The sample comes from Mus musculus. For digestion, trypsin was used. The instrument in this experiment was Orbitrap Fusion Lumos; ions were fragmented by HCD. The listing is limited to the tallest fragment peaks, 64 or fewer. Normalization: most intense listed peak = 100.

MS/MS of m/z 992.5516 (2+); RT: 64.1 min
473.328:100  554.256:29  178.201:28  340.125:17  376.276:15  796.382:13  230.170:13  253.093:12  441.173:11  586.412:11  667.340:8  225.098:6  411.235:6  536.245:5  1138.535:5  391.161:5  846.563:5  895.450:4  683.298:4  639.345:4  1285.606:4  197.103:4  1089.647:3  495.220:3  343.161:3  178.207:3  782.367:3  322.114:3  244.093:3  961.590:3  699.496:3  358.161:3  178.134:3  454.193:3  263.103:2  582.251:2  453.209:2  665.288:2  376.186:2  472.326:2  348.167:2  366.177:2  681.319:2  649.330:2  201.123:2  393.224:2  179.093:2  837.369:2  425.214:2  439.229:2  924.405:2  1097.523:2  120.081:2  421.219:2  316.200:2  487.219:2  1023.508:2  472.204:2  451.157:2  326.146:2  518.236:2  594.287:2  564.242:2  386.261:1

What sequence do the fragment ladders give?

The precursor's neutral mass is 1983.089 Da, given m/z 992.5516 and charge 2+.

Here is the y series, read from the C-terminus and starting from water plus a proton (19.018):
y1 376.276: +357.258 = K(+229.16)
y2 473.328: +97.052 = P
y3 586.412: +113.084 = L/I
y4 699.496: +113.084 = L/I
y5 846.563: +147.067 = F
y6 961.590: +115.027 = D
y7 1089.647: +128.057 = Q
Between the last y ion and the whole peptide (MH+): 894.45 = a stretch of undetermined residues

b-ion ladder, read starting at the N-terminus, from a single proton (1.007):
b(n) 439.229: +438.222 = a stretch of undetermined residues
b(n) 554.256: +115.027 = D
b(n) 667.340: +113.084 = L/I
b(n) 796.382: +129.042 = E
b(n) 895.450: +99.068 = V
b(n) 1023.508: +128.058 = Q
b(n) 1138.535: +115.027 = D
b(n) 1285.606: +147.071 = F

Reading, N- to C-terminus: [438.222]DLEVQDFLLPK(tmt) (unresolved stretches are given as masses). Each L may be isoleucine.

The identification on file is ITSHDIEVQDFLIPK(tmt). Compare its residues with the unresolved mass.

438.222 Da is ITSH, whose residues add up to 438.223.
Calculated mass 1983.088 Da; observed 1983.089 Da.

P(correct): 0.99
Ion assignments: 120.081 -> F immonium, 197.103 -> int. SH-CO, 225.098 -> int. SH, 230.170 -> tag ion, 244.093 -> int. QD, 253.093 -> int. HD, 263.103 -> int. DF, 322.114 -> int. SHD-H2O, 326.146 -> int. TSH, 340.125 -> int. SHD, 343.161 -> int. VQD, 358.161 -> int. DIE, 366.177 -> int. HDI, 376.186 -> int. DFL, 376.276 -> y1+, 391.161 -> int. QDF, 411.235 -> a4+, 421.219 -> b4-H2O+, 439.229 -> b4+, 441.173 -> int. TSHD, 453.209 -> int. SHDI, 472.204 -> int. EVQD, 473.328 -> y2+, 495.220 -> int. HDIE, 536.245 -> b5-H2O+, 554.256 -> b5+, 586.412 -> y3+, 639.345 -> a6+, 649.330 -> b6-H2O+, 667.340 -> b6+, 699.496 -> y4+, 796.382 -> b7+, 846.563 -> y5+, 895.450 -> b8+, 961.590 -> y6+, 1023.508 -> b9+, 1089.647 -> y7+, 1138.535 -> b10+, 1285.606 -> b11+